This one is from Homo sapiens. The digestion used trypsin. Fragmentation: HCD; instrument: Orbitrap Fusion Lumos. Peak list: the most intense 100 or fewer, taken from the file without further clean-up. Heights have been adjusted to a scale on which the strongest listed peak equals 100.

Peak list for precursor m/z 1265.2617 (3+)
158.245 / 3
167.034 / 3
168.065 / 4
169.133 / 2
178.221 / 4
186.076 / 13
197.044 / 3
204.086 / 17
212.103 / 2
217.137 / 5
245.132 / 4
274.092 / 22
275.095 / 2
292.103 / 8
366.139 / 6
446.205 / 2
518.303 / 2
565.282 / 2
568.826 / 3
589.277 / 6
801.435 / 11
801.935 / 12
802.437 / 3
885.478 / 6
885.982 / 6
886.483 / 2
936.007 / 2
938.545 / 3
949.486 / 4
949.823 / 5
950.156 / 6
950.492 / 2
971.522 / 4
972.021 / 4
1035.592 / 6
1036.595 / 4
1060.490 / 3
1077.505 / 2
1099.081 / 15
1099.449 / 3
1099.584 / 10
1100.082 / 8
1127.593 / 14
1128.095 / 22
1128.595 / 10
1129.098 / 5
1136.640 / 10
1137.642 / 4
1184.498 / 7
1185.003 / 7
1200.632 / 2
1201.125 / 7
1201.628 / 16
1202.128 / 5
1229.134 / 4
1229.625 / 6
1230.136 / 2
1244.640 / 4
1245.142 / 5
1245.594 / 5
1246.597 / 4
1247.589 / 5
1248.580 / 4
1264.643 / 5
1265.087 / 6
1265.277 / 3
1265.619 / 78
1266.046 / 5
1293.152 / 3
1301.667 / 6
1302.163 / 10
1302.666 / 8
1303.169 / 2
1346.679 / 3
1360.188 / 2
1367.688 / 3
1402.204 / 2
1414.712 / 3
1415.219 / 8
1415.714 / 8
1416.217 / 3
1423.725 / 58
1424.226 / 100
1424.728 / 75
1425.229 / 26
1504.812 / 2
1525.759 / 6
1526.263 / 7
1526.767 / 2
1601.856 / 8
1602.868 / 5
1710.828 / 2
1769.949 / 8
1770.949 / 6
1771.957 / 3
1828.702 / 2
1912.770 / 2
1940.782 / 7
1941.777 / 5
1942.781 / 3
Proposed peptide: IMNSFGPSAATPAPPGVDTPPPSRPEKK and O-linked sugar of composition HexNAc1Hex1NeuAc2 (+947.323 Da), position not fixed by the fragments - 90%
Observed mass: 3792.763 Da
Ion assignments:
mz,ion
938.545,y8
1035.592,y9
518.303,y9++
1136.640,y10
568.826,y10++
1504.812,y14
1601.856,y15
801.435,y15++
1769.949,y17
885.478,y17++
936.007,y18++
971.522,y19++
1099.081,y22++
1127.593,y23++
1201.125,y24++
1244.640,y25++
1301.667,y26++
245.132,b2
446.205,b4
1077.505,b11
1245.594,b13
1710.828,b18
1293.152,y26-NH3++
1060.490,b11-NH3
217.137,a2
168.065,HexNAc-2H2O
186.076,HexNAc-H2O
204.086,HexNAc
274.092,NeuAc-H2O
292.103,NeuAc
366.139,HexHexNAc
949.486,Y0+++
1423.725,Y0++
275.095,NeuAc-H2O 13C
801.935,y15++ 13C
802.437,y15++ 13C2
885.982,y17++ 13C
886.483,y17++ 13C2
949.823,Y0+++ 13C
950.156,Y0+++ 13C2
950.492,Y0+++ 13C3
972.021,y19++ 13C
1036.595,y9 13C
1099.584,y22++ 13C
1100.082,y22++ 13C2
1128.095,y23++ 13C
1128.595,y23++ 13C2
1129.098,y23++ 13C3
1137.642,y10 13C
1201.628,y24++ 13C
1202.128,y24++ 13C2
1245.142,y25++ 13C
1246.597,b13 13C
1302.163,y26++ 13C
1302.666,y26++ 13C2
1303.169,y26++ 13C3
1424.226,Y0++ 13C
1424.728,Y0++ 13C2
1425.229,Y0++ 13C3
1602.868,y15 13C
1770.949,y17 13C
1771.957,y17 13C2